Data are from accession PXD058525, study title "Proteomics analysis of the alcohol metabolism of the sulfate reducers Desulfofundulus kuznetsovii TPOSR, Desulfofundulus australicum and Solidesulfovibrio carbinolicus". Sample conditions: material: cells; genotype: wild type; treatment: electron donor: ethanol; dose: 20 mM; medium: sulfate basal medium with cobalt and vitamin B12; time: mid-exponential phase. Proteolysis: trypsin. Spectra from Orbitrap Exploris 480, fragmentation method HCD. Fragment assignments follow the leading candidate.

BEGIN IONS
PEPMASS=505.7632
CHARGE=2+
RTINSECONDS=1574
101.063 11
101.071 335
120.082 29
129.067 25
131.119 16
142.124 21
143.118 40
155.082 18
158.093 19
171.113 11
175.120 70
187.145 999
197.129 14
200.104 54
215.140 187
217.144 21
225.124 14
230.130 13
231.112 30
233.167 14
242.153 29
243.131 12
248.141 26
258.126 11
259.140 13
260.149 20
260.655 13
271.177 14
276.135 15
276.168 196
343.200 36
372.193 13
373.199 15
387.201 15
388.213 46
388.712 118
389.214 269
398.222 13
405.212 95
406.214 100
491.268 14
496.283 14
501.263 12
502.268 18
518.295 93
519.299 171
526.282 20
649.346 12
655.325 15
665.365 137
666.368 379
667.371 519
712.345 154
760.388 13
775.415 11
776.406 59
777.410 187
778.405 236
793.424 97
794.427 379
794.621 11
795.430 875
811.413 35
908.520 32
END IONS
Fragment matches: 175.120 y1 | 526.282 y4 | 655.325 y5 | 712.345 y6 | 811.413 y7 | 406.214 y7^2 | 129.067 b2 | 200.104 b3 | 158.093 y1-NH3 | 101.071 a2 | 120.082 imm(F)
Putative peptide: AGAVGEFFGR
Match confidence: 90%
Other contenders: none in contention
Elemental formula: C46H67N13O13 | Precursor mass error: +13.6 ppm | Share of listed intensity explained: 13% | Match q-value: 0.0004 | Source protein: SorC family transcriptional regulator (C3Y92_12690, A0A4P6HMT9) | Protein positions: 237-246 | Observed mass: 1009.512 Da
Likely also present: TLQFLETR, charge 2, m/z 504.28; its peaks: 215.140 b2 | 276.168 y2 | 343.200 b3 | 405.212 y3 | 518.295 y4 | 665.365 y5 | 793.424 y6